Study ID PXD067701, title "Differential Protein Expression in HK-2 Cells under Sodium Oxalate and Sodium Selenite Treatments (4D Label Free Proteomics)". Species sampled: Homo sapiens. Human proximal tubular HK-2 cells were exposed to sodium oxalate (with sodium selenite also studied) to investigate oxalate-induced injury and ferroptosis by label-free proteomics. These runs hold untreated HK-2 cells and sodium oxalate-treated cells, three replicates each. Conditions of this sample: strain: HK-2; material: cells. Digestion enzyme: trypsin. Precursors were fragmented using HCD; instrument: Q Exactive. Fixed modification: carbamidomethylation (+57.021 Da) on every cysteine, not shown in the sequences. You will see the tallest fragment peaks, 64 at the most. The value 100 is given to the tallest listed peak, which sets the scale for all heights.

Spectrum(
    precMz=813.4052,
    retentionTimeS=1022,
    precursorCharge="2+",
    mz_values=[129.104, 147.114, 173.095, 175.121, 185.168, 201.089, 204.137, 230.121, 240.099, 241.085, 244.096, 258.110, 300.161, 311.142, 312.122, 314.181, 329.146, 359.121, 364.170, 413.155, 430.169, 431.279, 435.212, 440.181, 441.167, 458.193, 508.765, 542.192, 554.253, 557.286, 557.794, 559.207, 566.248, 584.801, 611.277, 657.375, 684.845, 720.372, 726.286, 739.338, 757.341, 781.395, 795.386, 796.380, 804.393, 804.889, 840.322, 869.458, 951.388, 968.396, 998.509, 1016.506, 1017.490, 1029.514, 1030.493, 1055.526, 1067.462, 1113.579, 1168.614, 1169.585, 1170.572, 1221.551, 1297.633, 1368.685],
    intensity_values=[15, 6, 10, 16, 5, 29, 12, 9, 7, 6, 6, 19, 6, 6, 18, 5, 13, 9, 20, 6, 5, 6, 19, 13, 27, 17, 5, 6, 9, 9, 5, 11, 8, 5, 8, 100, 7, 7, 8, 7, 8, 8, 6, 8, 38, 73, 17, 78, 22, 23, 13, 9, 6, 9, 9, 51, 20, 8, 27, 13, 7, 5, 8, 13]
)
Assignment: QEAELGEPDPEQKR
Probability: 99%
Modifications: none; Calculated monoisotopic mass: 1624.7693 Da; Intensity explained: 64%; Source protein: Myosin phosphatase Rho-interacting protein (MPRIP, Q6WCQ1); Protein's organism: Homo sapiens
Fragment annotation: y(1)+ 175.121, y(3)+ 431.279, y(5)+ 657.375, y(7)+ 869.458, y(8)+ 998.509, y(9)+ 1055.526, y(10)+ 1168.614, y(10)++ 584.801, y(11)+ 1297.633, y(12)+ 1368.685, y(12)++ 684.845, b(2)+ 258.110, b(3)+ 329.146, b(4)+ 458.193, b(7)+ 757.341, b(2)-H2O+ 240.099, b(2)-NH3+ 241.085, b(3)-H2O+ 311.142, b(3)-NH3+ 312.122, b(4)-H2O+ 440.181, b(4)-NH3+ 441.167, b(5)-NH3+ 554.253, b(6)-NH3+ 611.277, b(7)-H2O+ 739.338, precursor-H2O++ 804.393, precursor-NH3++ 804.889, EA-CO internal 173.095, EA internal 201.089